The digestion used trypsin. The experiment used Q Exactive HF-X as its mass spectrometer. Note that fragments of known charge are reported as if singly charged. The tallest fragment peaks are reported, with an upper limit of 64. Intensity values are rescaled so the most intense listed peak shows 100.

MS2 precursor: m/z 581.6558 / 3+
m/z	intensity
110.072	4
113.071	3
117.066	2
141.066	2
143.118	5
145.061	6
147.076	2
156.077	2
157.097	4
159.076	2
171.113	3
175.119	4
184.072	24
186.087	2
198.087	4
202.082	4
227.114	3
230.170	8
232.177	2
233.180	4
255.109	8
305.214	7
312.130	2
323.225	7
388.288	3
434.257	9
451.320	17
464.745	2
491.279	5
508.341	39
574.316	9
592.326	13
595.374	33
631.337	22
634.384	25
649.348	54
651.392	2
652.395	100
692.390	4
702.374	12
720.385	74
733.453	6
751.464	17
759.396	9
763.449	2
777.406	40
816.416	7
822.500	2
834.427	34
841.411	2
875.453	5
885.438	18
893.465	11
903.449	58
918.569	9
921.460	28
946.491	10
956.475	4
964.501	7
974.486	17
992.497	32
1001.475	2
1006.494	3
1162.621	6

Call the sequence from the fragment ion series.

The precursor sits at m/z 581.6558 with charge 3+, so the neutral mass is 1741.946 Da.

Here is the y series, read from the C-terminus and starting from water plus a proton (19.018):
y1 451.320: +432.302 = K(+304.21)
y2 508.341: +57.021 = G
y3 595.374: +87.033 = S
y4 652.395: +57.021 = G
y5 751.464: +99.069 = V
y6 822.500: +71.036 = A
End of the y ladder to MH+: 920.45 = unidentified residues

Starting from a proton (1.007), the b series reads from the N-terminus:
b1 434.257: +433.250 = E with the terminal +304.21
b2 491.279: +57.022 = G
b3 592.326: +101.047 = T
b4 649.348: +57.022 = G
b5 720.385: +71.037 = A
b6 777.406: +57.021 = G
b7 834.427: +57.021 = G
b8 921.460: +87.033 = S
b9 992.497: +71.037 = A

Sequence matched: [+304.2071]-EGTGAGGSAVGSGK[+304.2071] (theoretical mass 1741.946 Da).

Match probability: 99%
Peak identities: y4 652.395; b5 720.385; b8-H2O 903.449; b4 649.348; b6 777.406; y2 508.341; b7 834.427; y3 595.374; b9 992.497; b8 921.460; y4-H2O 634.384; int(GGS-H2O) 184.072; b4-H2O 631.337; y1 451.320; b9-H2O 974.486; y5 751.464; b3 592.326; b5-H2O 702.374; a8 893.465; b1 434.257; b6-H2O 759.396; b3-H2O 574.316; b7-H2O 816.416; a9 964.501; whole tag 305.214; y5-H2O 733.453; int(GS) 145.061; int(AV-CO) 143.118; b2 491.279; a5 692.390; int(GGS) 202.082; int(VG) 157.097; int(AV) 171.113; int(GS-CO) 117.066; int(GT) 159.076; y6 822.500; int(GAG) 186.087; int(GT-H2O) 141.066